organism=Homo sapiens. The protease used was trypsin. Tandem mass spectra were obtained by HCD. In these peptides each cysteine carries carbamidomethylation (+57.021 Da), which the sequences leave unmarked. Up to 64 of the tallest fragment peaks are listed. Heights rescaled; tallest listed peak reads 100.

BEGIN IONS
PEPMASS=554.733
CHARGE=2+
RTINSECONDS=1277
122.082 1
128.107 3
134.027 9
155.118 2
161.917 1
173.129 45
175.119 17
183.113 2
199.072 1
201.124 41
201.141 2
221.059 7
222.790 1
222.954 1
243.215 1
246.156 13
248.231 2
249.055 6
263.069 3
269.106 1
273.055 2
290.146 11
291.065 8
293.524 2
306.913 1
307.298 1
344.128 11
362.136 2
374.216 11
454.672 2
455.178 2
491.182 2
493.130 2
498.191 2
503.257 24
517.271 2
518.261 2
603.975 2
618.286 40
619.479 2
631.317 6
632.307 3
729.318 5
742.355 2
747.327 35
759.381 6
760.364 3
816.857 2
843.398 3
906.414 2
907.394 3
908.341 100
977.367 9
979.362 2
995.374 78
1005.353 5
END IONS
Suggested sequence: ISCEDEQAR isolated at M+1, probability 85%; or anything else, probability 15%
Modified residues: only the fixed ones | Formula: C42H70N14O19S | Intensity explained: 44% | Protein match: Tyrosine-protein phosphatase non-receptor type 12 (PTPN12, Q05209) | Species: Homo sapiens | Neutral mass: 1107.451 Da (M+1 peak) | Order taken from the database: I1-S2
Annotated peaks: y1 = 175.119, y2 = 246.156, y3 = 374.216, y4 = 503.257, y5 = 618.286, y6 = 747.327, b2 = 201.124, y6-H2O = 729.318, y8-NH3 = 977.367, b2-H2O = 183.113, a2 = 173.129